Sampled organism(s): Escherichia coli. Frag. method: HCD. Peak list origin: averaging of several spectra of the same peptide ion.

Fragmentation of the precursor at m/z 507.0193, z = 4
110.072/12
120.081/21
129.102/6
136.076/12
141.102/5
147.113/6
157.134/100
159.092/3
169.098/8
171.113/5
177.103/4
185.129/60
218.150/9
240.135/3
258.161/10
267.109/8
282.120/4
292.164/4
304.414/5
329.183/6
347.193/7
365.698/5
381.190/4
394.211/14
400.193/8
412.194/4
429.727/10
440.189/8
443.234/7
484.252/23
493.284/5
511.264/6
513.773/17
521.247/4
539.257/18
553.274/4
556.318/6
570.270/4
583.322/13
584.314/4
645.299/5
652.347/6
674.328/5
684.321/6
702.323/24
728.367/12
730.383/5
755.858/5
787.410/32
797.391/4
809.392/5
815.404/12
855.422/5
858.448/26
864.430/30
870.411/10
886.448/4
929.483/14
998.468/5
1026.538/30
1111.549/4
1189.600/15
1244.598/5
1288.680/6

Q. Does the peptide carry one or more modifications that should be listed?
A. No, none to report.

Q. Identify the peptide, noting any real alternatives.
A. IAIGTSGHVYPAAGFVHEAK
Posterior probability: 0.99

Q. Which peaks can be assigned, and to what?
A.
157.134,a2
185.129,b2
787.410,y7
864.430,y17^2
1026.538,y10
858.448,y8
484.252,y4
120.081,imm. F
513.773,y10^2
1189.600,y11
394.211,y7^2
929.483,y9
583.322,y5
110.072,imm. H
136.076,imm. Y
429.727,y8^2
218.150,y2
267.109,internal HE
169.098,internal PA
400.193,internal HVY
347.193,y3
147.113,y1
1288.680,y12
329.183,y3-H2O
129.102,y1-H2O
141.102,internal PA-CO
855.422,y17-H2O^2
730.383,y6
171.113,internal IG
365.698,y6^2
292.164,y5^2
282.120,internal SGH
584.314,b12^2
381.190,internal SGHV
240.135,internal PAA

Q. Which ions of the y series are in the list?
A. y1, y2, y3, y4, y5, y6, y7, y8, y9, y10, y11, y12 and y17.

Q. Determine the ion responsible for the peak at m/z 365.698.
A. The peak at m/z 365.698 belongs to y6^2, i.e. the last 6 residues (FVHEAK), charge 2+.